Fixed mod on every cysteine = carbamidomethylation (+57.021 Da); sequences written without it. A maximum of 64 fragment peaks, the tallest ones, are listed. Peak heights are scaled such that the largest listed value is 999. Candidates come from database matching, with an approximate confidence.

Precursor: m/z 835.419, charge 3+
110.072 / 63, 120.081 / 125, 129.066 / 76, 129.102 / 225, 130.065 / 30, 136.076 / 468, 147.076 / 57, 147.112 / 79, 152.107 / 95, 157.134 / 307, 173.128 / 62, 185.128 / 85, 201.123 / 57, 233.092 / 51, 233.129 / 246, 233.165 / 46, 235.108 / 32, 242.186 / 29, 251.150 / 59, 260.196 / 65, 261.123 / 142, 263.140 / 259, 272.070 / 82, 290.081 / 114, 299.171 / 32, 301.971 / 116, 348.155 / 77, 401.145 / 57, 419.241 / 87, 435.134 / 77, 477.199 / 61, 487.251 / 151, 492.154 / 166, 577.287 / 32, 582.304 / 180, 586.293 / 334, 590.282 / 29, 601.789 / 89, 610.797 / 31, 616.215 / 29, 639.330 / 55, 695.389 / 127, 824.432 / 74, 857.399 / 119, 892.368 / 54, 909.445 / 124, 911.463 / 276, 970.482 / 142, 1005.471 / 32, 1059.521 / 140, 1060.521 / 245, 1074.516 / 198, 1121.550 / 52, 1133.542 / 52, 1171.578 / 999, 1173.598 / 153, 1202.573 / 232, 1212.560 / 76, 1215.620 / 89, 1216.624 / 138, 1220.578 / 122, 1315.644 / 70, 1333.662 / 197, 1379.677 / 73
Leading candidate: KLPDSNSDLYSIPYSEIYRPF [firm]
Mods: none | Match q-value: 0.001
Fragment ions: 120.081 immonium F | 136.076 immonium Y | 173.128 int(SI-CO) | 201.123 int(SI) | 233.129 int(PY-CO) | 242.186 b2 | 261.123 int(PY) | 263.140 y2 | 348.155 int(PYS) | 419.241 y3 | 477.199 int(PYSE) | 577.287 y9-H2O++ | 582.304 y4 | 586.293 y9++ | 590.282 int(PYSEI) | 601.789 b11-H2O++ | 610.797 b11++ | 695.389 y5 | 824.432 y6 | 857.399 b8 | 911.463 y7 | 970.482 b9 | 1074.516 y8 | 1121.550 b19++ | 1133.542 b10 | 1171.578 y9 | 1202.573 b11-H2O | 1220.578 b11 | 1315.644 b12-H2O | 1333.662 b12

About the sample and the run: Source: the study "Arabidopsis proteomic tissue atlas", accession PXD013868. Sample organism: Arabidopsis thaliana. Recorded for this sample: strain: Columbia-0; genotype: wild type. The peptides result from digestion with trypsin. Instrument used: Q Exactive HF. Fragmentation used: HCD.